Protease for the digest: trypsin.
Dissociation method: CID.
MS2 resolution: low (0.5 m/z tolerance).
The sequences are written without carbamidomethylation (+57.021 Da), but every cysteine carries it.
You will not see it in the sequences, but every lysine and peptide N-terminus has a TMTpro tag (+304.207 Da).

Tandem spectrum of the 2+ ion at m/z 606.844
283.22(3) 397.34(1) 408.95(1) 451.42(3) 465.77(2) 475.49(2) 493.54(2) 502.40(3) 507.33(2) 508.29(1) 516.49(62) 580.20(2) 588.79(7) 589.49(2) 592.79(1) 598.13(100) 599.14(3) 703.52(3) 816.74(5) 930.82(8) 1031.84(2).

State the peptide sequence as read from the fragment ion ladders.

Precursor m/z = 606.844, charge = 2+, neutral mass = 1211.673 Da.

b ions: N-terminus first, starting mass one proton (1.007):
b2 475.49: +474.48 = a mass that would fit A + V, or G + L/I, after taking off the terminal +304.21
b3 588.79: +113.30 = L/I
b4 703.52: +114.73 = D
b5 816.74: +113.22 = L/I
b6 930.82: +114.08 = N
b7 1031.84: +101.02 = T
Step from the final b ion to the whole peptide (MH+ - H2O): 162.83 = Y

From these steps alone: {474.48}LDLNTY. Any L could be I.

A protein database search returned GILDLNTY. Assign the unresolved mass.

- [TMTpro]-GI: calculated 474.313, observed 474.48
Its calculated mass is 1211.672 Da, and the precursor gives 1211.673.

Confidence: secure
Marked peaks:
283.22,y2
397.34,y3
475.49,b2
588.79,b3
703.52,b4
816.74,b5
930.82,b6
1031.84,b7
598.13,prec-H2O++